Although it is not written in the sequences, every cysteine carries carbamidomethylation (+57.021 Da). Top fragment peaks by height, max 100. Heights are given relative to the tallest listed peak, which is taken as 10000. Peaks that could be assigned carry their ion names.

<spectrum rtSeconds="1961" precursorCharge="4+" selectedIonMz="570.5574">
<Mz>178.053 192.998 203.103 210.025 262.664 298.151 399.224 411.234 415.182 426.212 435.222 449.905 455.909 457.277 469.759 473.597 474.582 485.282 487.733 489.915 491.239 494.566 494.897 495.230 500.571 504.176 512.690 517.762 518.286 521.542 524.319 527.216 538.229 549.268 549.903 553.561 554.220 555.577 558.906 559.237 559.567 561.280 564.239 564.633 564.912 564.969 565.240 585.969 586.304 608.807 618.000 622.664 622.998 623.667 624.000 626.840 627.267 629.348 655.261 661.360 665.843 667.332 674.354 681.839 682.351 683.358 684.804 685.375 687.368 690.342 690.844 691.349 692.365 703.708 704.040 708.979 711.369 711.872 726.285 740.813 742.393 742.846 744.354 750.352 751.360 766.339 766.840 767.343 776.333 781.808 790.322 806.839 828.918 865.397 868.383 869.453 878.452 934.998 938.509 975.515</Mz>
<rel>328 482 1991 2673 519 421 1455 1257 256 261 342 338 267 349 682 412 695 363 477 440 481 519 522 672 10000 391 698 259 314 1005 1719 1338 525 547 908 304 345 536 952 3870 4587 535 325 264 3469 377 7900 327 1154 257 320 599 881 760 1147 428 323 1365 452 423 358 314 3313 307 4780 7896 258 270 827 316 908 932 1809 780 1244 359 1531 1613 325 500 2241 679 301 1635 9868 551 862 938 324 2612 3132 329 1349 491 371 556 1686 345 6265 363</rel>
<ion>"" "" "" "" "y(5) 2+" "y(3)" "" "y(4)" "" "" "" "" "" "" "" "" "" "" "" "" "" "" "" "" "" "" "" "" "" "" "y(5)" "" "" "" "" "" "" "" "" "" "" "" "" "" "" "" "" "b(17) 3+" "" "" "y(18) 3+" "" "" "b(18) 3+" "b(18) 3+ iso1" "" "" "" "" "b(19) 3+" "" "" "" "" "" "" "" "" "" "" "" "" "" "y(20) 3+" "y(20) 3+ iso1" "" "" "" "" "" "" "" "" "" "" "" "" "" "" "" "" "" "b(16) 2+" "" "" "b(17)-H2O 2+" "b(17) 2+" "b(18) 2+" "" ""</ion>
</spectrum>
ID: AVQEGNGKTRTQTLDGVIIAAH
Chance of being right: 35%
Could also be: anything else (65%)

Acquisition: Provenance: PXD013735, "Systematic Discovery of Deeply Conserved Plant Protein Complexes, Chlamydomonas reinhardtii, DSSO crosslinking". Sample from Chlamydomonas reinhardtii. Experimental condition: run type: fraction series; strain: UTEX 90; material: whole-cell native extract; treatment: DSSO crosslinking (0.5 mM, 1 hour); extract: size exclusion chromatography fraction of native extract; fraction: SEC fraction 13. Digestion was done with chymotrypsin. These are CID spectra acquired on Orbitrap Fusion Lumos.